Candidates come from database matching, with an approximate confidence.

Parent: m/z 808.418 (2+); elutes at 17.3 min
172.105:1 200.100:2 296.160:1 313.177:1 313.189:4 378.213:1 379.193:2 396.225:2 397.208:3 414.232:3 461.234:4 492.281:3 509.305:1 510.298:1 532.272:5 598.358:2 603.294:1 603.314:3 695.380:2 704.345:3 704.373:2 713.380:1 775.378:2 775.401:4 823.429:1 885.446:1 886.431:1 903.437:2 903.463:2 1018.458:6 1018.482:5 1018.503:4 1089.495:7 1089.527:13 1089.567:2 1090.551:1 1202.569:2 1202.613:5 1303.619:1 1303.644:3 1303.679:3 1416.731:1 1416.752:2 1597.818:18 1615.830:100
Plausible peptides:
* QALTLADQATAAGDAAK	high, 99%
Formula: C67H114N20O26
Calculated mass: 1614.8213 Da
Cleavages seen: 11 of 16
Measured neutral mass: 1614.821 Da
Identified fragments: a2 (172.105), b2 (200.100), b3-NH3 (296.160), b3 (313.189), y9-H2O²⁺ (379.193), b4-H2O (396.225), b4-NH3 (397.208), b4 (414.232), y5 (461.234), b5-H2O (509.305), b5-NH3 (510.298), y6 (532.272), b6 (598.358), y7 (603.314), b7-H2O (695.380), y8 (704.345), b7 (713.380), y9 (775.401), b8-H2O (823.429), y10-H2O (885.446), y10-NH3 (886.431), y10 (903.463), y11 (1018.482), y12 (1089.527), y13 (1202.613), y14 (1303.644), y15 (1416.731), precursor (1615.830)

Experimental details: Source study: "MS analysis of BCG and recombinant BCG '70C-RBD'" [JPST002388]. Conditions of this sample: organism: Mycobacterium bovis BCG; medium: Sauton medium; extract: SDS-PAGE gel band, in-gel trypsin digest. The peptides come from proteins digested with trypsin. Recorded on TripleTOF 5600.